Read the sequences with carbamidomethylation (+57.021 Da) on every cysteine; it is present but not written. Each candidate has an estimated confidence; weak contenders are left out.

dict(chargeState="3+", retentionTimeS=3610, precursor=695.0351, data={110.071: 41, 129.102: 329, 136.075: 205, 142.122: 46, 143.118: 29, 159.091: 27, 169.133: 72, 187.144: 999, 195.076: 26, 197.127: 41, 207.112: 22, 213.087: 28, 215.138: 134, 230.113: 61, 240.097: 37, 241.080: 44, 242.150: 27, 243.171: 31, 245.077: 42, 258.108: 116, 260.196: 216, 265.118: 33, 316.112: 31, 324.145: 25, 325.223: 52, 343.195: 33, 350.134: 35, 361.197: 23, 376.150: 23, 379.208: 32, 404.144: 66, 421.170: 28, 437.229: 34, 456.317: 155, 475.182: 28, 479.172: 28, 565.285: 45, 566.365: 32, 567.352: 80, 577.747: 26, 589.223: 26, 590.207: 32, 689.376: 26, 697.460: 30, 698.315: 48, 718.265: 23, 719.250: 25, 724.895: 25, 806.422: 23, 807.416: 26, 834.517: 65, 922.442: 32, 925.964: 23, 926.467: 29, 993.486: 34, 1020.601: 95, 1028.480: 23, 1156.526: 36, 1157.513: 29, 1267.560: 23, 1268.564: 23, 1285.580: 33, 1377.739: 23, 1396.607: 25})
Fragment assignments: 260.196 = y2 | 456.317 = y4 | 697.460 = y6 | 834.517 = y7 | 1020.601 = y8 | 567.352 = y9++ | 1377.739 = y11 | 689.376 = y11++ | 724.895 = y12++ | 806.422 = y13++ | 215.138 = b2 | 343.195 = b3 | 243.171 = y2-NH3 | 925.964 = y15-H2O++ | 926.467 = y15-NH3++ | 197.127 = b2-H2O | 187.144 = a2 | 230.113 = int. QE-CO | 240.097 = int. QE-H2O | 242.150 = int. IQ | 245.077 = int. DE | 258.108 = int. QE | 316.112 = int. ADE | 324.145 = int. WH | 325.223 = int. PVK | 350.134 = int. YAD | 379.208 = int. HIQ | 421.170 = int. QEY | 437.229 = int. IWH | 565.285 = int. WHIQ | 110.071 = immonium H | 136.075 = immonium Y | 159.091 = immonium W
Sequences that fit:
- TIQEYADEIWHIQPVKL [99%]
Modified residues: none
Formula: C97H147N23O28
Explained intensity: 69%
Bond coverage: 11 of 16
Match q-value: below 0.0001

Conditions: Digest: trypsin. Acquisition: HCD on Q Exactive.